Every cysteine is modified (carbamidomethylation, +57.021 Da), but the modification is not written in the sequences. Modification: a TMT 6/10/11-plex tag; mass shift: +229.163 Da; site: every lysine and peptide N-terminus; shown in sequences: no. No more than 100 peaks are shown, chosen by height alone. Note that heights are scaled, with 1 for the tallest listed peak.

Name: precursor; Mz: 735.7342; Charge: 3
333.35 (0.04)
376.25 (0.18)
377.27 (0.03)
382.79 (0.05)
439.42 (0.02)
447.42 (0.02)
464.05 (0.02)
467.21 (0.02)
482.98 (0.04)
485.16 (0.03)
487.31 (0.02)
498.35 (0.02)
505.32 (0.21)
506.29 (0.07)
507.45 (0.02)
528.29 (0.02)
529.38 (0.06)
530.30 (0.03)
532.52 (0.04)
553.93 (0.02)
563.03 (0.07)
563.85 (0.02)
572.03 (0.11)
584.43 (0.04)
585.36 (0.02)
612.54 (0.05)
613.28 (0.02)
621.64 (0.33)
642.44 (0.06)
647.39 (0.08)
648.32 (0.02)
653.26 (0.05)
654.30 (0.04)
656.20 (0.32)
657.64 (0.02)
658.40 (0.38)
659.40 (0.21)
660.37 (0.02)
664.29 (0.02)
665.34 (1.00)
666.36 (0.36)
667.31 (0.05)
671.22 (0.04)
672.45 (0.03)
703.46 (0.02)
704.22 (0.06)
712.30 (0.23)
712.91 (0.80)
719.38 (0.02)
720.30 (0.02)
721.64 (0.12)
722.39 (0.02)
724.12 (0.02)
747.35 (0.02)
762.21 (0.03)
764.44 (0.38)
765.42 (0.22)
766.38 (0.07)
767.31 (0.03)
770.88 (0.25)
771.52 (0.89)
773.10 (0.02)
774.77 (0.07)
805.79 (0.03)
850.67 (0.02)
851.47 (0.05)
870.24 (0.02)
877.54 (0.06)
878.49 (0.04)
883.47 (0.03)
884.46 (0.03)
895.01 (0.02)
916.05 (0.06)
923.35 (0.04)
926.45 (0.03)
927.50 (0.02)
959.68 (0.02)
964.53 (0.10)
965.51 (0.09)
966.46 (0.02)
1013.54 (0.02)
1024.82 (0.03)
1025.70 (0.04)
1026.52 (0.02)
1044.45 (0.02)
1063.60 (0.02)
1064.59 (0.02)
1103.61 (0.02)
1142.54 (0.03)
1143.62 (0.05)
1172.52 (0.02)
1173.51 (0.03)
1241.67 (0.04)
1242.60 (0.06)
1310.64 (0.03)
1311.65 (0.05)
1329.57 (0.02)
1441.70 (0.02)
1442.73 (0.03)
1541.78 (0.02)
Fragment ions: {"376.25": "y1 +K", "505.32": "y2 +E", "665.34": "y3 +C", "764.44": "y4 +V", "877.54": "y5 +L", "964.53": "y6 +S", "529.38": "b3 +SVL", "658.40": "b4 +E", "926.45": "b7 +PGN", "1013.54": "b8 +S", "1142.54": "b9 +E", "572.03": "b9(2+)", "1241.67": "b10 +V", "621.64": "b10(2+)", "1441.70": "b12 +SL", "721.64": "b12(2+)", "770.88": "b13(2+) +V", "647.39": "y3-H2O", "1310.64": "b11-H2O", "1311.65": "b11-NH3", "656.20": "b11-H2O(2+)", "712.30": "b12-H2O(2+)", "377.27": "y1 13C", "506.29": "y2 13C", "530.30": "b3 13C", "659.40": "b4 13C", "666.36": "y3 13C", "765.42": "y4 13C", "927.50": "b7 13C"}
Suggested sequence: SVLEPGNSEVSLVCEK
Certainty: 0.99
Modified residues: only the fixed ones
Formula: C89[13C]8H163N21[15N]2O32S
Precursor error: +2.0 ppm
Explained intensity: 56%
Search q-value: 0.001
Protein's organism: Homo sapiens
Precursor neutral mass: 2204.181 Da

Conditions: Species of origin: Homo sapiens. The sample: run type: fraction series; strain: Jurkat; material: cells; health: T-cell acute lymphoblastic leukemia cell line; time: 4 hours; tmt channels: vehicle (DMSO) x3, ALV1 1 µM, ALV2 1 µM; fraction: 2. Proteolysis was carried out with trypsin. How were the spectra acquired? On Orbitrap Fusion Lumos, using CID. Expect fragment mass errors of up to 0.5 m/z.